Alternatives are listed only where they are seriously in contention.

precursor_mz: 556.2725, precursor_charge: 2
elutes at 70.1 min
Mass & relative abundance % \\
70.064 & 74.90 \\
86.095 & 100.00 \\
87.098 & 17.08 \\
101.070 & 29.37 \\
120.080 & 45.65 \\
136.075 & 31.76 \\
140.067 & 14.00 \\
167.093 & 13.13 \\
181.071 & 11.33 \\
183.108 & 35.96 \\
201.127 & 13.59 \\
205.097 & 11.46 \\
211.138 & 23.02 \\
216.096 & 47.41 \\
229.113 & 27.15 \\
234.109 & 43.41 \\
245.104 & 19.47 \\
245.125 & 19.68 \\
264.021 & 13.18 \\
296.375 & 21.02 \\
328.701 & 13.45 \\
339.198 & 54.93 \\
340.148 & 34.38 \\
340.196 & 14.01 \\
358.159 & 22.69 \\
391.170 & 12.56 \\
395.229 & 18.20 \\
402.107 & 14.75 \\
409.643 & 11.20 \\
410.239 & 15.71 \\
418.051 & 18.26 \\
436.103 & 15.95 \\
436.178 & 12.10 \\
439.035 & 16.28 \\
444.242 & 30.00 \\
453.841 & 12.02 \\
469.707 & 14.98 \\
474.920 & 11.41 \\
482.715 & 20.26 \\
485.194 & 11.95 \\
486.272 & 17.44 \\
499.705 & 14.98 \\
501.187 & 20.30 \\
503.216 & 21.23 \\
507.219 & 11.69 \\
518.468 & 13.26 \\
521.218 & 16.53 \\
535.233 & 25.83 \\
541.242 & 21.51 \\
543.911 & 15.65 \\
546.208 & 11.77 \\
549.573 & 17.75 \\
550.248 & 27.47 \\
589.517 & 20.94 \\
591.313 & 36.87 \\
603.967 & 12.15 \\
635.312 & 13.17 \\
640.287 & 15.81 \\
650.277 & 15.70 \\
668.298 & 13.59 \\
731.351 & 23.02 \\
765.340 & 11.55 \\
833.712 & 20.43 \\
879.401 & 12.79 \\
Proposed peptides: {"EVEYFPLQS": "98%"}
Monoisotopic mass: 1110.5233 Da; Explained intensity: 44%; Bond coverage: 5 of 8; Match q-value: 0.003; Observed mass: 1110.530 Da; Residues the ladder does not order: E1-E3, Q8-S9
Ion assignments: 70.064: imm. P, 86.095: imm. L/I, 87.098: imm. L/I 13C, 101.070: imm. Q, 120.080: imm. F, 136.075: imm. Y, 201.127: a2, 216.096: y2-H2O, 234.109: y2, 340.148: b3-H2O, 358.159: b3, 444.242: y4, 486.272: int FPLQ, 503.216: b4-H2O, 521.218: b4, 591.313: y5, 650.277: b5-H2O, 668.298: b5, 765.340: b6

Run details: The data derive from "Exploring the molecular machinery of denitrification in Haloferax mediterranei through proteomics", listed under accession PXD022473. The sample was taken from Haloferax mediterranei ATCC 33500. Digestion: trypsin. Ion dissociation was performed by CID.